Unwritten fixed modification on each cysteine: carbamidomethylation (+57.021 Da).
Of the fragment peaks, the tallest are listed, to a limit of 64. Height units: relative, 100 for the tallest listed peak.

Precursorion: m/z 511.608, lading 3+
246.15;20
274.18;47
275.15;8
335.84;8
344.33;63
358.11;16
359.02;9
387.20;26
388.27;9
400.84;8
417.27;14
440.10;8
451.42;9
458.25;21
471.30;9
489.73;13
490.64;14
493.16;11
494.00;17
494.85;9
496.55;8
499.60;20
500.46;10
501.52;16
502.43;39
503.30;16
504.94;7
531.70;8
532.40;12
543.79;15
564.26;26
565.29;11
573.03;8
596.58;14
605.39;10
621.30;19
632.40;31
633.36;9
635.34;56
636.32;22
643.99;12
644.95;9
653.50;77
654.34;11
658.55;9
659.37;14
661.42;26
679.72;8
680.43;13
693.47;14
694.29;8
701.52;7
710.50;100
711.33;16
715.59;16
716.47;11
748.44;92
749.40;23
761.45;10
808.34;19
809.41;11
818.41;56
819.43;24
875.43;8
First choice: LNKDPFGESWLVK
Chance of being right: 0.99
Mods: none
Theoretical neutral mass: 1531.8035 Da
Explained intensity: 34%
Backbone bonds with an ion: 7 of 12
Neutral mass: 1531.802 Da
Marked peaks:
246.15 → y2
358.11 → b6^2+
400.84 → y7-H2O^2+
451.42 → b8^2+
471.30 → b4
531.70 → y9^2+
632.40 → y5
633.36 → y5 iso1
635.34 → b11-H2O^2+
653.50 → y11^2+
701.52 → y12-H2O^2+
710.50 → y12^2+
761.45 → y6
818.41 → y7
819.43 → y7 iso1

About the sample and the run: The material is from Ceratopteris richardii. Sample conditions: run type: fraction series; material: frond extract; extract: native extract, size exclusion chromatography. Protein digestion was performed with trypsin. MS instrument: Orbitrap Fusion. Fragment tolerance: 0.5 m/z.